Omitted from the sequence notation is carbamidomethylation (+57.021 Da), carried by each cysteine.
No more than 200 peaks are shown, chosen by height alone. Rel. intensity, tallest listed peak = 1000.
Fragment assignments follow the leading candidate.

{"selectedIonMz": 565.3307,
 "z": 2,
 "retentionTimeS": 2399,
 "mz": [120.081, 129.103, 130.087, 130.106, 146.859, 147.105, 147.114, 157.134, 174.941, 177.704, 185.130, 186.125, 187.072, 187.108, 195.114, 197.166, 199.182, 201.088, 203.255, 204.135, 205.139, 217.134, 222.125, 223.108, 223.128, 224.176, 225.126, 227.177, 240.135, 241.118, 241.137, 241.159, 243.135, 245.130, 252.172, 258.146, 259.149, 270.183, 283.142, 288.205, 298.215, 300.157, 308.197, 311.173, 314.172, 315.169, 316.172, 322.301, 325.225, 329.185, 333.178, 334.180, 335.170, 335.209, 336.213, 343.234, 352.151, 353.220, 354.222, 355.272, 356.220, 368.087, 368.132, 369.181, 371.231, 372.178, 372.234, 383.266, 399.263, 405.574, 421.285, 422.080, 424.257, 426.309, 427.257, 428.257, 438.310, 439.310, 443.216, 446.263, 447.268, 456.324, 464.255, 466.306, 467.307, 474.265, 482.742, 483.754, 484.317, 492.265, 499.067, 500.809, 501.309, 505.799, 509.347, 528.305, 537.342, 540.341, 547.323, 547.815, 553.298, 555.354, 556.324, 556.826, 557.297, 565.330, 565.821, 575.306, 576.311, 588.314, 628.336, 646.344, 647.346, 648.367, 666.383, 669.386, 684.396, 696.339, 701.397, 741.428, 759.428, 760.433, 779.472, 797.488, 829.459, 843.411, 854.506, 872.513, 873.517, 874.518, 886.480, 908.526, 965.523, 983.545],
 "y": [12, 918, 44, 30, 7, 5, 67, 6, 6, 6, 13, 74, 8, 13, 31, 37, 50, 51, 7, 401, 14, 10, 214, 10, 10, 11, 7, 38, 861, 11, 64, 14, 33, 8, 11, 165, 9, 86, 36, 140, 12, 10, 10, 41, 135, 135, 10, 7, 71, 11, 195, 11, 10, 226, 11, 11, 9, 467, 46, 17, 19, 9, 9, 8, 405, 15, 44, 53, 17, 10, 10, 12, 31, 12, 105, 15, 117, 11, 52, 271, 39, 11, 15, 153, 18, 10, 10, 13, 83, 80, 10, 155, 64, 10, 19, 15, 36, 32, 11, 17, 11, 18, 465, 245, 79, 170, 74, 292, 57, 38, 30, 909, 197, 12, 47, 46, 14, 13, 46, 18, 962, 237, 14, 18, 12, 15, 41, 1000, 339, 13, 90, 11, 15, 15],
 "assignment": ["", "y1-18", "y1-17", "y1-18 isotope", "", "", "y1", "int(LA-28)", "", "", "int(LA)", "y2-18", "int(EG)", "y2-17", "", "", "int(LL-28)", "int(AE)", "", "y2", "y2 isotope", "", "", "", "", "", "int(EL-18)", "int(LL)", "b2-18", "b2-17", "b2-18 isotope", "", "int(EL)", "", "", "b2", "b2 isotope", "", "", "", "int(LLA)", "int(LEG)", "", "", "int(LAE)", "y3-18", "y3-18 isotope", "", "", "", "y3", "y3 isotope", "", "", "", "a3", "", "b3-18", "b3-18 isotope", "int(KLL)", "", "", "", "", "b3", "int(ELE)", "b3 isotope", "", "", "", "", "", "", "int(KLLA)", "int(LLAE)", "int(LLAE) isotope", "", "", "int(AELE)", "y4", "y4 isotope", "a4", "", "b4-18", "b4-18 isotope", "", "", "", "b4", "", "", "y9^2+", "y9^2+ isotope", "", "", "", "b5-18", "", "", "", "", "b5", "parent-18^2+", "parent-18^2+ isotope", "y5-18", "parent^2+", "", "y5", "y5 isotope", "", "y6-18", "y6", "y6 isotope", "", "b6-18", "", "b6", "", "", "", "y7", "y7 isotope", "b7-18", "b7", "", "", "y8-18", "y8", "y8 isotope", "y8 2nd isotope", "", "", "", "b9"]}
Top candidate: EKLLAELEGK, 0.99
Mods: none; Mass error: +6.9 ppm; Explained intensity: 84%; Bonds covered: 9 of 9; Source protein: TNF receptor-associated factor 1 (TRAF1, Q13077); Precursor neutral mass: 1128.647 Da; Residues whose order the peaks leave open: none

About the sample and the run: Species: Homo sapiens. Cleavage enzyme: trypsin. Fragmentation was done with HCD.